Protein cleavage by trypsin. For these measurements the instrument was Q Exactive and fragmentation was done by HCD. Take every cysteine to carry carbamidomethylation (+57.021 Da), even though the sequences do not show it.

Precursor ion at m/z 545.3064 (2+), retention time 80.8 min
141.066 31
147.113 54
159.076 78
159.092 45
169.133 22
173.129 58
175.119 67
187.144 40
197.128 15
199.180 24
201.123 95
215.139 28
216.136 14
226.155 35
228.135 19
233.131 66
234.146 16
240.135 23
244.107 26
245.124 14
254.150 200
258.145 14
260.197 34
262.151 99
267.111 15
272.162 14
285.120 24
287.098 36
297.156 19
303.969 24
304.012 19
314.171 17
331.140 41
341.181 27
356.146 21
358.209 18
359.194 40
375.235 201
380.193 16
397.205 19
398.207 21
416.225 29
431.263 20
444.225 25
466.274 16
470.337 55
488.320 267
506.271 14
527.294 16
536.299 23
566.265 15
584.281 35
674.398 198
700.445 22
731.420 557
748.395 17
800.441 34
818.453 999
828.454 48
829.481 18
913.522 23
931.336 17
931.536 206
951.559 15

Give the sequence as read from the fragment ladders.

Precursor at m/z 545.3064 and 2+, hence neutral mass 1088.598 Da.

y ladder as read from the C-terminus, with water plus a proton (19.018) as the base:
y1 175.119: +156.101 = R
y2 262.151: +87.032 = S
y3 375.235: +113.084 = L/I
y4 488.320: +113.085 = L/I
y5 674.398: +186.078 = W
y6 731.420: +57.022 = G
y7 818.453: +87.033 = S
y8 931.536: +113.083 = L/I
The last y ion falls 158.07 short of MH+, which corresponds to a mass that would fit A + S, or G + T

b series from the N-terminal end, starting value H+ (1.007):
b2 159.076: +158.069 = a mass that would fit A + S, or G + T
b3 272.162: +113.086 = L/I
b4 359.194: +87.032 = S
b(n) 828.454: +469.260 = a gap (residues unknown)
End of the b ladder to MH+ - H2O: 243.14 = a mass that would fit D + K, or R + S

So far the sequence reads [gap 158.069]LSGWLLSR, with masses in place of the unread parts. L is written for L/I.

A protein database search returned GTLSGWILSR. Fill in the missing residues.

GT accounts for the 158.069 gap (calc. 158.069).
Total: 1088.598 Da calculated, 1088.598 Da from the precursor.

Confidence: near certain
Interpreted peaks:
y7 818.45
y6 731.42
y4 488.32
y8 931.54
y3 375.24
b3-H2O 254.15
y5 674.40
y2 262.15
LS internal 201.12
b2 159.08
y1 175.12
LS-CO internal 173.13
b8 828.45
imm(W) 159.09
SGW internal 331.14
TL-CO internal 187.14
b4 359.19
b6-H2O 584.28
y7-H2O 800.44
b2-H2O 141.07
TL internal 215.14
b4-H2O 341.18
GW internal 244.11
LSGW internal 444.23
y8-H2O 913.52
prec-H2O^2+ 536.30
LSG-H2O internal 240.14
b5-H2O 398.21
y3-NH3 358.21
y8^2+ 466.27
TL-H2O internal 197.13
b3 272.16
LSG internal 258.15
y2-NH3 245.12